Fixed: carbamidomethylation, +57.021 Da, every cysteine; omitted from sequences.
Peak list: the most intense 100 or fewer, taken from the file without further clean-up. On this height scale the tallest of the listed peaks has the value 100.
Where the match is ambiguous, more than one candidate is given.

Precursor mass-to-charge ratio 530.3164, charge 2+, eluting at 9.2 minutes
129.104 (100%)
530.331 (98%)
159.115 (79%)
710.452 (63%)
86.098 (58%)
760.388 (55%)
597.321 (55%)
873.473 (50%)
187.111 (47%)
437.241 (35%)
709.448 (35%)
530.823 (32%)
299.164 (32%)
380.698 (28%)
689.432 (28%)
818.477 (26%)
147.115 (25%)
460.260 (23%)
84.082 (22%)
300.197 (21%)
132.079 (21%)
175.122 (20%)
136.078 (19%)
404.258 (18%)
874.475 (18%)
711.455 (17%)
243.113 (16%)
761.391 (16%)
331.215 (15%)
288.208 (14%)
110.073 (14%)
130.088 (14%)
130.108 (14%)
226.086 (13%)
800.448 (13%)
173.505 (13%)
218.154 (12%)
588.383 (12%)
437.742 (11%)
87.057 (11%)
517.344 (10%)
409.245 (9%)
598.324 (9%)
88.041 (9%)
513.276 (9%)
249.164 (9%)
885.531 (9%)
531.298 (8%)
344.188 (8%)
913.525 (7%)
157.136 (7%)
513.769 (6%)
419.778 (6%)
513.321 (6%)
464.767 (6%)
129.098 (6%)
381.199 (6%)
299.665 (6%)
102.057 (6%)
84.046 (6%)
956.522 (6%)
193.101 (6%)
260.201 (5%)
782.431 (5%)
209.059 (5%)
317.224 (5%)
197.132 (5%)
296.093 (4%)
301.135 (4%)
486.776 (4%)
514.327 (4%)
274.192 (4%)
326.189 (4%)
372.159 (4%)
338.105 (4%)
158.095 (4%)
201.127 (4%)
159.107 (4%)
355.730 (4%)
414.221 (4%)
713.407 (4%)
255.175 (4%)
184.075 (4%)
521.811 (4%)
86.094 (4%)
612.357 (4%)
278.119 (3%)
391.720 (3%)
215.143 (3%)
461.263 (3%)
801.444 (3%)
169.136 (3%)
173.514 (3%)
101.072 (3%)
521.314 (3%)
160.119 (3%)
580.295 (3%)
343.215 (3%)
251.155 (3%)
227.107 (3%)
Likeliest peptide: VRDQITSLK
Match confidence: 90%
Mods: none; Molecular formula: C45H82N14O15; Monoisotopic mass: 1058.6084 Da; Error: +9.3 ppm; Backbone bonds with an ion: 5 of 8; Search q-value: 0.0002; Protein match: Import motor subunit, mitochondrial (SSC1, P0CS90); Location: 588-596; Organism: Saccharomyces cerevisiae; Order not shown by the fragments: V1-D3, Q4-I5
Labelled peaks:
- 129.104: y1-H2O
- 86.098: immonium L/I
- 689.432: y6
- 147.115: y1
- 84.082: immonium K-NH3
- 130.088: y1-NH3
- 130.108: y1-H2O isotope
- 800.448: b7
- 88.041: immonium D
- 885.531: a8
- 913.525: b8
- 84.046: immonium Q-NH3
- 260.201: y2
- 782.431: b7-H2O
- 713.407: b6
- 521.811: p-NH3^2+
- 612.357: b5
- 391.720: b7-H2O^2+
- 801.444: b7 isotope
- 101.072: immonium Q
- 521.314: p-H2O^2+
- 343.215: a3

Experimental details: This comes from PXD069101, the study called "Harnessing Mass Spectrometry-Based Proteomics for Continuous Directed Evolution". The origin of the sample is Saccharomyces cerevisiae. Recorded for this sample: method: nano C18 LC, Orbitrap Fusion DDA, label-free. Digestion was done with trypsin. Fragmentation = HCD.